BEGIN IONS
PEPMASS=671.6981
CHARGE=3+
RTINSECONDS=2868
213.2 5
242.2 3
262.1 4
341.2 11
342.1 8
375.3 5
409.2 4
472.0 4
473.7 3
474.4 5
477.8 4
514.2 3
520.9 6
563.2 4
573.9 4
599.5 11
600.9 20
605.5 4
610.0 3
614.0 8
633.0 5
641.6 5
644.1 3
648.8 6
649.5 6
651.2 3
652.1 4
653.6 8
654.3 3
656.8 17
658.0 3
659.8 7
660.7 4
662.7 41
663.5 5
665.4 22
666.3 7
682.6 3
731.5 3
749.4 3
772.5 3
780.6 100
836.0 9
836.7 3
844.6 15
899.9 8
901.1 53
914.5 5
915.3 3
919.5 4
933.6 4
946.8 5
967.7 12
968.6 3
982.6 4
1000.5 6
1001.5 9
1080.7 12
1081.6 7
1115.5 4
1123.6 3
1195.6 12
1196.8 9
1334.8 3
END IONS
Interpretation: LVLQPQGFAIPHYSDISK (probable)
Mass error: -0.3 ppm | Bond coverage: 5 of 17 | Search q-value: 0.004 | Observed mass: 2012.072 Da | Order not shown by the fragments: L1-V2, P5-Q6, G7-A9, I10-K18
Peak labels: {"780.6": "y14 2+", "901.1": "y16 2+", "600.9": "y16 3+", "844.6": "y15 2+", "213.2": "b2", "477.8": "b9 2+", "1334.8": "y12"}

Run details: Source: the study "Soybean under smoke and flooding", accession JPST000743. The sample: organism: Glycine max. The enzyme used for digestion was trypsin. Instrument = LTQ Orbitrap. The fragment scans are low resolution (about ±0.5 m/z).